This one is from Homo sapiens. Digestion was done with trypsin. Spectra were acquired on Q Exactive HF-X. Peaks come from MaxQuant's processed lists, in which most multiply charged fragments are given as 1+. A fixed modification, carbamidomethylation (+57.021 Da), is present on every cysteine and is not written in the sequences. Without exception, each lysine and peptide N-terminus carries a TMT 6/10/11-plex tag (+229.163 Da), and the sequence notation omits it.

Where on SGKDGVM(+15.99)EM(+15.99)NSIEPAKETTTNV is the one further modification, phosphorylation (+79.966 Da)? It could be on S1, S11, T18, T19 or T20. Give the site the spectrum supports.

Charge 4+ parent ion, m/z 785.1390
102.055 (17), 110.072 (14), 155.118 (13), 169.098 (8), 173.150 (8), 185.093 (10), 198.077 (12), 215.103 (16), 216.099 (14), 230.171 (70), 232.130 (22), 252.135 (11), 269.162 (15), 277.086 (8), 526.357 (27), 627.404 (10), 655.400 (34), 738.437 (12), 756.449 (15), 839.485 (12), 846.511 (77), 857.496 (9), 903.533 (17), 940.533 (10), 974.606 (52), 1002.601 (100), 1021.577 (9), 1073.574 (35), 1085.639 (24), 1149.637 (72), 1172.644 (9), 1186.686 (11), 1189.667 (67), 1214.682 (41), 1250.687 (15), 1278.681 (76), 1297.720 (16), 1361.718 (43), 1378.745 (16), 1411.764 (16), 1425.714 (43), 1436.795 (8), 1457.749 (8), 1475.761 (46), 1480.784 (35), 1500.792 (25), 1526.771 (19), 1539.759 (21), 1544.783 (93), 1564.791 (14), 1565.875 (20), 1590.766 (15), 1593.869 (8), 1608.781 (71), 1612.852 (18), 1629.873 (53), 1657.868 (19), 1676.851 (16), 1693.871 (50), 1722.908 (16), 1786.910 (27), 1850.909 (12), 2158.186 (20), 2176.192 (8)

A fit to y7 at 1021.577 and y9 at 1189.667 is obtained with S11 and not with T18. When tested against y7 at 1021.577 and y9 at 1189.667, the placement at S11 holds and the placement at T19 does not. Fits S11, not T20: y7 at 1021.577 and y9 at 1189.667. S11 is the site: SGKDGVM(+15.99)EM(+15.99)NS(+79.97)IEPAKETTTNV.

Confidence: 99%
Peak assignments:
imm(E) 102.055
y2-NH3 215.103
cleaved tag 230.171
y2 232.130
internal PAK 526.357
internal EPAK 655.400
internal PAKET 756.449
b4 846.511
internal PAKETT 857.496
b5 903.533
a6 974.606
b6 1002.601
y7 1021.577
b7-CH4SO 1085.639
b7 1149.637
y9-NH3 1172.644
y9 1189.667
b8-CH4SO 1214.682
a8 1250.687
b8 1278.681
b9-CH4SO 1361.718
b9 1425.714
b10-CH4SO 1475.761
b10 1539.759
b11-H3PO4 1608.781
b13-H3PO4 1850.909